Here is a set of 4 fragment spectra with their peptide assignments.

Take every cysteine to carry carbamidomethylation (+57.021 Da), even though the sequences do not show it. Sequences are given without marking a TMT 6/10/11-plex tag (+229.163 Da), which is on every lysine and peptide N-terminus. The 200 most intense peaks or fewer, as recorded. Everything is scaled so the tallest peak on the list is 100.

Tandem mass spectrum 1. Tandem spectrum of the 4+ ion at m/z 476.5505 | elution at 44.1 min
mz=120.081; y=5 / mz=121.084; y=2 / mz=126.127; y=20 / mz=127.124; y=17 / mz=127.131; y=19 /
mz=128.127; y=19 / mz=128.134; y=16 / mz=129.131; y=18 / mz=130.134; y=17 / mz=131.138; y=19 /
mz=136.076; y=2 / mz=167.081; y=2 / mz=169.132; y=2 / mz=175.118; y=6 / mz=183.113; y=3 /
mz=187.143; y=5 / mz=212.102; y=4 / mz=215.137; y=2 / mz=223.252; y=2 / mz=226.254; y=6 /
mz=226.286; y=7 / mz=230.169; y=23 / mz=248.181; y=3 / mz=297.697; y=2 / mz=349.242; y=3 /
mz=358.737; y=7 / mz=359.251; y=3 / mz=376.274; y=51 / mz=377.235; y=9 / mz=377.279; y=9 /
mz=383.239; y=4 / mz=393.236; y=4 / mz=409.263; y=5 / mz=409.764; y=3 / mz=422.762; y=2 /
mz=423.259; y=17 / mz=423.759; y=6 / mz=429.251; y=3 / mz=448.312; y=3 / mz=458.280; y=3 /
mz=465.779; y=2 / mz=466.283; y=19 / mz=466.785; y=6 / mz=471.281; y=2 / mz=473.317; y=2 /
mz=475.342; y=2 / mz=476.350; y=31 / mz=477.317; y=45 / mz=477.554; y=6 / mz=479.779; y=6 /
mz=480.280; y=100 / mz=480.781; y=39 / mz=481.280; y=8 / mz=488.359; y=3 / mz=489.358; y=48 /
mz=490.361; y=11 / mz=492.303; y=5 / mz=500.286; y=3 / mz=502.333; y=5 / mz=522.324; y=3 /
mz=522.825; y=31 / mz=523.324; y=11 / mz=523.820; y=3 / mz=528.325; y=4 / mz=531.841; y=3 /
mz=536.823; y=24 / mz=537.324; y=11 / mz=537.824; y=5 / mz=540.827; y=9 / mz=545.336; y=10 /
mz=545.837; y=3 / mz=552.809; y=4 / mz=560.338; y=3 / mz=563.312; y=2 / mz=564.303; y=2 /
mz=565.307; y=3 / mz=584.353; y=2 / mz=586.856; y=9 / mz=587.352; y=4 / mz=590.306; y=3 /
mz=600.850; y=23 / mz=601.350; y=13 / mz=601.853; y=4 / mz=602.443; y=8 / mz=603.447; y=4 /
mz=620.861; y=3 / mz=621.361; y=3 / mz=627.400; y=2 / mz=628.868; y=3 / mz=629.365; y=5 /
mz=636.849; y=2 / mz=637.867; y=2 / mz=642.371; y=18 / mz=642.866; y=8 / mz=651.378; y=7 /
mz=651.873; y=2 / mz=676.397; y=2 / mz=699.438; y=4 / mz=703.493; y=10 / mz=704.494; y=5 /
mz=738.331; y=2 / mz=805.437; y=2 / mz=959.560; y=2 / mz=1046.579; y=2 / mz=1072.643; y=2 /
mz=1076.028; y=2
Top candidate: EKENIQTLLK
Estimated probability: 99%
Competing matches: none close
Matched intensity: 62%
Organism: Homo sapiens
Residues the ladder does not order: E1-K2
Identified fragments: 480.280 b4(2+), 376.274 y1, 489.358 y2, 480.781 b4(2+) isotope, 536.823 b5(2+), 600.850 b6(2+), 230.169 cleaved tag, 126.127 tag reporter, 128.127 tag reporter, 131.138 tag reporter, 127.131 tag reporter, 642.371 b7-18(2+), 129.131 tag reporter, 423.259 b3(2+), 130.134 tag reporter, 127.124 tag reporter, 128.134 tag reporter, 601.350 KEN internal, 490.361 y2 isotope, 537.324 b5(2+) isotope, 703.493 y4, 377.279 y1 isotope, 602.443 y3, 481.280 b4(2+) 2nd isotope, 358.737 b2(2+), 651.378 b7(2+), 423.759 b3(2+) isotope, 537.824 b5(2+) 2nd isotope, 187.143 TL-28 internal, 704.494 y4 isotope, 699.438 b2-17, 603.447 y3 isotope, 359.251 y1-17, 215.137 TL internal, 471.281 b4-18(2+), 959.560 b4, 1072.643 b5

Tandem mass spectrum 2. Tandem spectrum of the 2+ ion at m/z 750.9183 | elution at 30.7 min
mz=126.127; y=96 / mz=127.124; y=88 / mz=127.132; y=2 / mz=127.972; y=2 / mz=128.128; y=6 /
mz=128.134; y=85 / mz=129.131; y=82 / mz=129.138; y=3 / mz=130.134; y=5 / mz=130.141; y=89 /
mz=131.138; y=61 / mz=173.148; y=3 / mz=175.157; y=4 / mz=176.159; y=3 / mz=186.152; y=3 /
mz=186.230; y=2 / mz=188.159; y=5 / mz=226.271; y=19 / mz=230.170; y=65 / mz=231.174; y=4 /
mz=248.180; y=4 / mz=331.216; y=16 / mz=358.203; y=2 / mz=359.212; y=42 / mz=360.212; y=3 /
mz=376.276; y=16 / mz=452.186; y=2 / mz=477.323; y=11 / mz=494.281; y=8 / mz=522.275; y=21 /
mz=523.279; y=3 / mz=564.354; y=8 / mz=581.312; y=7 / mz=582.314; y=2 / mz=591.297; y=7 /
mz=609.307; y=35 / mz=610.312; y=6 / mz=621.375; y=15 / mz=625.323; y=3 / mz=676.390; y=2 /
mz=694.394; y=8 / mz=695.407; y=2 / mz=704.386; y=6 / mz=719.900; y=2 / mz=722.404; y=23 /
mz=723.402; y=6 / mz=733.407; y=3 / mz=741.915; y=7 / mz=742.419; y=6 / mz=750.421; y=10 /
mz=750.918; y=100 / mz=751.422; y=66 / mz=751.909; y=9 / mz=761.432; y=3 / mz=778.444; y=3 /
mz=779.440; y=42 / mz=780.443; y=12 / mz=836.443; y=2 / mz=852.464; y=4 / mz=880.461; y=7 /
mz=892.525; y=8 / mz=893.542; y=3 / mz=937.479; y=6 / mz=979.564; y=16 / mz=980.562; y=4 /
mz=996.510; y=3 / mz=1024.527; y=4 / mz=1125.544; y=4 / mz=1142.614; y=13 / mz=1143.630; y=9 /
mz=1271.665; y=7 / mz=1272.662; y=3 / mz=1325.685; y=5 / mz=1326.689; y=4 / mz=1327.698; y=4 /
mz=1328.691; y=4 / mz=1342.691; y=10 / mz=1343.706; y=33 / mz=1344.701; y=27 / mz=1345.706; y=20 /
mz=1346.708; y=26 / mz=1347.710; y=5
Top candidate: EYSIGTGSTK
Estimated probability: 99%
Competing matches: none close
Matched intensity: 79%
Organism: Homo sapiens
Residues the ladder does not order: G5-T6
Identified fragments: 750.918 prec(2+), 126.127 tag reporter, 130.141 tag reporter, 127.124 tag reporter, 128.134 tag reporter, 129.131 tag reporter, 751.422 prec(2+) isotope, 230.170 cleaved tag, 131.138 tag reporter, 779.440 y6, 359.212 b1, 609.307 b3, 522.275 b2, 376.276 y1, 331.216 a1, 979.564 y8, 621.375 y4, 1142.614 y9, 780.443 y6 isotope, 477.323 y2, 892.525 y7, 494.281 a2, 564.354 y3, 741.915 prec-18(2+), 591.297 b3-18, 581.312 a3, 880.461 b6, 742.419 prec-18(2+) isotope, 610.312 b3 isotope, 937.479 b7, 704.386 b4-18, 128.128 tag reporter, 130.134 tag reporter, 231.174 cleaved tag isotope, 1024.527 b8, 980.562 y8 isotope, 852.464 a6, 1125.544 b9, 523.279 b2 isotope, 129.138 tag reporter, 761.432 y6-18, 360.212 b1 isotope, 127.132 tag reporter, 582.314 a3 isotope

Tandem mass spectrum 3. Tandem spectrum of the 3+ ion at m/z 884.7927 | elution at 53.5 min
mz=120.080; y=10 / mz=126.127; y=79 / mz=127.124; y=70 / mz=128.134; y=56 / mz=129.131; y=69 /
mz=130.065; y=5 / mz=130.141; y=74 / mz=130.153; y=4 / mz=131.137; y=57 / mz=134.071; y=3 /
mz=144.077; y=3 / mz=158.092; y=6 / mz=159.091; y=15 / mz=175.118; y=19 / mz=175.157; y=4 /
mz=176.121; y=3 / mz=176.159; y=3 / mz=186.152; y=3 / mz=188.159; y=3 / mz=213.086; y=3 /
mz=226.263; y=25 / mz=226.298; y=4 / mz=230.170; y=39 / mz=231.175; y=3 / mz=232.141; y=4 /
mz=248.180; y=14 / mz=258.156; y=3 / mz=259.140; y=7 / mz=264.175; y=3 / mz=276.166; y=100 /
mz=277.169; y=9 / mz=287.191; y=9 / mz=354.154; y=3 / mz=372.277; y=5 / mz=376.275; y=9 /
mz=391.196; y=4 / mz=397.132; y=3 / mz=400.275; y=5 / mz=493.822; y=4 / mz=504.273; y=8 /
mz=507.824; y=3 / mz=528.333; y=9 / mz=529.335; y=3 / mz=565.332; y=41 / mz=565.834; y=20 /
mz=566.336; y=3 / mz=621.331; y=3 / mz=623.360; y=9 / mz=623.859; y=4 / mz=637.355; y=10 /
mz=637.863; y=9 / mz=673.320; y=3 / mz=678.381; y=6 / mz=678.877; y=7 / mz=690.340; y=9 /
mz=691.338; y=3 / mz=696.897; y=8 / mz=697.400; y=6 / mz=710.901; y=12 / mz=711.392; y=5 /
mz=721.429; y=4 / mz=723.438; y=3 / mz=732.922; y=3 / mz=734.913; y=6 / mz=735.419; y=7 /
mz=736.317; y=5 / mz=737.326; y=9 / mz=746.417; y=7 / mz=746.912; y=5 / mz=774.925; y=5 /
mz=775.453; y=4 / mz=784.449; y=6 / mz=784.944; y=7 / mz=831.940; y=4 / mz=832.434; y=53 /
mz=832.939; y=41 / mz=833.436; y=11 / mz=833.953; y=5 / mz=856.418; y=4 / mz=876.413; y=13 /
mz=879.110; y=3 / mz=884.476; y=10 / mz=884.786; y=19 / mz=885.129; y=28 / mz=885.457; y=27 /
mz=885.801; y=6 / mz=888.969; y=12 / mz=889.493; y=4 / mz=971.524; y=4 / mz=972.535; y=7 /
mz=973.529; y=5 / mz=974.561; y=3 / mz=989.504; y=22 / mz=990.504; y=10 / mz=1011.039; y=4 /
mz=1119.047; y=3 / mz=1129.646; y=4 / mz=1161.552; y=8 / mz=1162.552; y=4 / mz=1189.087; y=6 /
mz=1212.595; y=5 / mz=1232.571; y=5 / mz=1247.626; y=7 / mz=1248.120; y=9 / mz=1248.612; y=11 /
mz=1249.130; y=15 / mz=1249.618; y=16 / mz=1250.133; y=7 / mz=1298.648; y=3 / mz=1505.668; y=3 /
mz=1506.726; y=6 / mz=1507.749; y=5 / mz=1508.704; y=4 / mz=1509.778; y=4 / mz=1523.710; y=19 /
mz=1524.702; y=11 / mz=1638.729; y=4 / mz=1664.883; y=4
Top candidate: GLQKEDGSFAGDIWGEIDTR
Estimated probability: 99%
Competing matches: none close
Matched intensity: 71%
Organism: Homo sapiens
Residues the ladder does not order: K4-E5, G7-S8, G15-E16
Identified fragments: 276.166 y2, 126.127 tag reporter, 130.141 tag reporter, 127.124 tag reporter, 129.131 tag reporter, 131.137 tag reporter, 128.134 tag reporter, 832.434 b12(2+), 565.332 b6(2+), 832.939 b12(2+) isotope, 230.170 cleaved tag, 989.504 y8, 565.834 b6(2+) isotope, 884.786 prec(3+), 1523.710 y14, 175.118 y1, 159.091 immonium W, 876.413 y7, 710.901 b9(2+), 888.969 b13(2+), 1524.702 y14 isotope, 833.436 b12(2+) 2nd isotope, 637.355 b8(2+), 990.504 y8 isotope, 120.080 immonium F, 287.191 b1, 690.340 y6, 528.333 b3, 277.169 y2 isotope, 504.273 y4, 1161.552 y10, 259.140 y2-17, 746.417 b10(2+), 158.092 y1-17, 1189.087 b18(2+), 1232.571 y11, 372.277 a2, 400.275 b2, 746.912 b10(2+) isotope, 774.925 b11(2+), 1162.552 y10 isotope, 391.196 y3, 1129.646 b6, 1638.729 y15, 1505.668 y14-18, 879.110 prec-17(3+), 566.336 b6(2+) 2nd isotope, 691.338 y6 isotope, 231.175 cleaved tag isotope, 258.156 y2-18, 673.320 y6-17, 507.824 b5(2+), 529.335 b3 isotope, 176.121 y1 isotope

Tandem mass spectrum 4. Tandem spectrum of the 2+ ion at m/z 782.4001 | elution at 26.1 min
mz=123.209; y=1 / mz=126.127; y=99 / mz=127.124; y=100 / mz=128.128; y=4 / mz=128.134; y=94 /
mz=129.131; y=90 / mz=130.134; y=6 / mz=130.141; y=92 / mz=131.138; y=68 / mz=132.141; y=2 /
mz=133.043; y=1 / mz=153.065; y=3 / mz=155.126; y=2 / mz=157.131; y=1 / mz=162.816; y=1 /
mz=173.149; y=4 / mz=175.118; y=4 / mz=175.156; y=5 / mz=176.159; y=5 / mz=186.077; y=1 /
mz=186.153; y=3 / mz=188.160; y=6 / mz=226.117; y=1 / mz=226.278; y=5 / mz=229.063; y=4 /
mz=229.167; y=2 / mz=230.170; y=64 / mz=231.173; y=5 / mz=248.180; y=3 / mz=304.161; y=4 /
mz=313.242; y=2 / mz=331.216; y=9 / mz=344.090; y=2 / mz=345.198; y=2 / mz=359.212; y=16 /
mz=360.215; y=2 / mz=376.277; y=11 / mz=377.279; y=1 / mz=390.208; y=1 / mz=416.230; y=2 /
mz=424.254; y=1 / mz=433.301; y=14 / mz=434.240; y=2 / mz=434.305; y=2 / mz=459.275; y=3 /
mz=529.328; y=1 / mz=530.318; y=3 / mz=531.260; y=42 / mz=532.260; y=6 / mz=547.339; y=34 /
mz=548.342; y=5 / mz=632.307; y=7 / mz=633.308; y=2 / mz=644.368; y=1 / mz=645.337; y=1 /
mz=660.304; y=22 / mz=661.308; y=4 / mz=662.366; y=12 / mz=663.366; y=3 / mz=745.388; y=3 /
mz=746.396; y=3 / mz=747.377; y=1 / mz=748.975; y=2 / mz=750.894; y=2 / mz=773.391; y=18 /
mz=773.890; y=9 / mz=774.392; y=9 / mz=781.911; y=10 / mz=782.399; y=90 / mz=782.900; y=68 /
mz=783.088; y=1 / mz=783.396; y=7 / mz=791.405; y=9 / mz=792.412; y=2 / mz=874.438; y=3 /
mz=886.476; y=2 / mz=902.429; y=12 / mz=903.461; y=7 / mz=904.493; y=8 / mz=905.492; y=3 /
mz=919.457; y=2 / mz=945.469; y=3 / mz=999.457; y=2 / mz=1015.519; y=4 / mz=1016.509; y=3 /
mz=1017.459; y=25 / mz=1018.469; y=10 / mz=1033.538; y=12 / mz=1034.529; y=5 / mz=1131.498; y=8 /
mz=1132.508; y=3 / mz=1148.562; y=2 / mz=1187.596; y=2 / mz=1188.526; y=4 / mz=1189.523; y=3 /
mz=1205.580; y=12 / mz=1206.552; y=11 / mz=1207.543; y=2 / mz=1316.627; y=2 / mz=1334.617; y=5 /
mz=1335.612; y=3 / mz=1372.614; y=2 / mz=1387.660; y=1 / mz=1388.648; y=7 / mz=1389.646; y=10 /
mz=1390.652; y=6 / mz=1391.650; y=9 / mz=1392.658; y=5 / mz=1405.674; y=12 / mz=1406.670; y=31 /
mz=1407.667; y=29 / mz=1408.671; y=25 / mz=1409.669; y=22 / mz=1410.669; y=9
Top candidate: EGDELEDNGK
Estimated probability: 99%
Competing matches: none close
Matched intensity: 79%
Organism: Homo sapiens
Residues the ladder does not order: none
Identified fragments: 127.124 tag reporter, 126.127 tag reporter, 128.134 tag reporter, 130.141 tag reporter, 129.131 tag reporter, 782.399 prec(2+), 782.900 prec(2+) isotope, 131.138 tag reporter, 230.170 cleaved tag, 531.260 b3, 547.339 y3, 1017.459 b7, 660.304 b4, 773.391 b5, 359.212 b1, 433.301 y2, 902.429 b6, 1033.538 y7, 1205.580 y9, 662.366 y4, 376.277 y1, 1018.469 b7 isotope, 331.216 a1, 791.405 y5, 774.392 b5 isotope, 1131.498 b8, 904.493 y6, 632.307 a4, 783.396 prec(2+) 2nd isotope, 532.260 b3 isotope, 130.134 tag reporter, 548.342 y3 isotope, 231.173 cleaved tag isotope, 1188.526 b9, 661.308 b4 isotope, 128.128 tag reporter, 1015.519 y7-18, 1016.509 y7-17, 874.438 a6, 745.388 a5, 1132.508 b8 isotope, 1189.523 b9 isotope, 530.318 y3-17, 905.492 y6 isotope, 663.366 y4 isotope, 746.396 a5 isotope, 792.412 y5 isotope, 416.230 b2, 360.215 b1 isotope, 999.457 b7-18, 132.141 tag reporter isotope, 886.476 y6-18, 1148.562 y8, 434.305 y2 isotope, 633.308 a4 isotope, 529.328 y3-18, 377.279 y1 isotope, 645.337 y4-17

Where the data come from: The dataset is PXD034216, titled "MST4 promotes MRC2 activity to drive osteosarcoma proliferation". The sample was taken from Homo sapiens. The study examines how the kinase MST4 drives osteosarcoma cell proliferation. SaOS-2 osteosarcoma cells overexpressing MST4 were compared with empty-vector control cells (three dish replicates each) by TMT-labelled quantitative proteomics, with follow-up PRM validation and siRNA knockdown of candidate proteins. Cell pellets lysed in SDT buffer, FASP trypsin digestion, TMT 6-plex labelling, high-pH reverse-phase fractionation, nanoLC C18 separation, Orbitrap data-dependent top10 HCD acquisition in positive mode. Sample details: strain: SaOS-2; material: osteosarcoma cells; tmt mix: MST4 overexpression and empty vector control, three replicates each. Enzymatic digestion was performed using trypsin. Instrument = Orbitrap Fusion; fragmentation = HCD.